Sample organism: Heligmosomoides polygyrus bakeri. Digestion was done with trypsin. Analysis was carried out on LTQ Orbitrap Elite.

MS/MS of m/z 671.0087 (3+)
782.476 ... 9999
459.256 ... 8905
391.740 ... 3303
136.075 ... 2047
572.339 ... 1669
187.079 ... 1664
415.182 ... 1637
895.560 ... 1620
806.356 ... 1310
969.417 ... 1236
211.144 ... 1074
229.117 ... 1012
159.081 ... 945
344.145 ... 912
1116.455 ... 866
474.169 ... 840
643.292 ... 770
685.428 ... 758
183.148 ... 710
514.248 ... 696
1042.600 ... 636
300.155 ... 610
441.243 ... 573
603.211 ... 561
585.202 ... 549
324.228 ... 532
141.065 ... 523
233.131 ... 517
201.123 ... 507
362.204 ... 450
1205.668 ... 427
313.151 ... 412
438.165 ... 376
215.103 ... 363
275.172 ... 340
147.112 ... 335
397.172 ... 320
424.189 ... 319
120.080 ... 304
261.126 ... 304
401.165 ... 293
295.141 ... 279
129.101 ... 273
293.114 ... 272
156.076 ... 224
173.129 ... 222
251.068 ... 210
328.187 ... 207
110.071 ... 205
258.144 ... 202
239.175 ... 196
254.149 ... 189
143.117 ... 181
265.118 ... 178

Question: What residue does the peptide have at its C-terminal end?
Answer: That is lysine (K).

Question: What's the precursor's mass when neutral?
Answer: 2010.004 Da, found by subtracting 1.00728 from the m/z and multiplying the difference by 3.

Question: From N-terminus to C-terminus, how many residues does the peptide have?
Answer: 17 residues.

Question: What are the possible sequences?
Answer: ADLDVEYYM(+15.99)LPLIPSQK
Estimated confidence: secure, 99%

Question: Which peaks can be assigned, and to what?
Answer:
* 129.101 = y1-H2O
* 136.075 = Y immonium
* 147.112 = y1
* 183.148 = int. LP-CO
* 201.123 = int. DL-CO
* 211.144 = int. LP
* 215.103 = int. DV
* 229.117 = int. DL
* 233.131 = int. M(+15.99)L-CO
* 258.144 = y2-NH3
* 261.126 = int. M(+15.99)L
* 265.118 = int. EY-CO
* 275.172 = y2
* 293.114 = int. EY
* 295.141 = int. PSQ-H2O
* 300.155 = b3
* 313.151 = int. PSQ
* 324.228 = int. LPL
* 328.187 = int. LDV
* 344.145 = int. DLD
* 362.204 = y3
* 391.740 = y7++
* 397.172 = b4-H2O
* 415.182 = b4
* 424.189 = int. YM(+15.99)L
* 441.243 = y4-H2O
* 459.256 = y4
* 474.169 = int. YYM(+15.99)
* 514.248 = b5
* 572.339 = y5
* 603.211 = int. EYYM(+15.99)
* 643.292 = b6
* 685.428 = y6
* 782.476 = y7
* 806.356 = b7
* 895.560 = y8
* 969.417 = b8
* 1042.600 = y9
* 1116.455 = b9
* 1205.668 = y10